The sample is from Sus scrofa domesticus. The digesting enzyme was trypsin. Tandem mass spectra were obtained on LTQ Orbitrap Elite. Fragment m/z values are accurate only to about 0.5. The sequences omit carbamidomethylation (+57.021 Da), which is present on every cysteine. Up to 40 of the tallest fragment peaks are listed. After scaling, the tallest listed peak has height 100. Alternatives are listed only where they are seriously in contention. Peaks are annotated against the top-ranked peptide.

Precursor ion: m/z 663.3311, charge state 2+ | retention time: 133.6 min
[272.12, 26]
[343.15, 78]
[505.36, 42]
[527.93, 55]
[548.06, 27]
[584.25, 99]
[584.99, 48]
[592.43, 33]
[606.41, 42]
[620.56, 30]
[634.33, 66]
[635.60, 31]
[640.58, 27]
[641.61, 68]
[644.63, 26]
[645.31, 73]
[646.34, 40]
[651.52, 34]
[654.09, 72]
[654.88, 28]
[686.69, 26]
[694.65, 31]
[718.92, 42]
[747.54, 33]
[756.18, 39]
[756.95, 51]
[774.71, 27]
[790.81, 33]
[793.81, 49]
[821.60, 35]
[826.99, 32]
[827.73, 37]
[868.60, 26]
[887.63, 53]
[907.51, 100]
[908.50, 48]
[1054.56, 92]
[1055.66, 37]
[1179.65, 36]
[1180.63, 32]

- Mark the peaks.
  272.12  b3
505.36  y4
527.93  y8²⁺
634.33  y5
654.09  precursor-H2O²⁺
747.54  y6
821.60  b7
907.51  y7
908.50  y7 13C
1054.56  y8
1055.66  y8 13C
1179.65  b10
1180.63  b10 13C

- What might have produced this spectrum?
  1. SALFCLETAWK | 0.99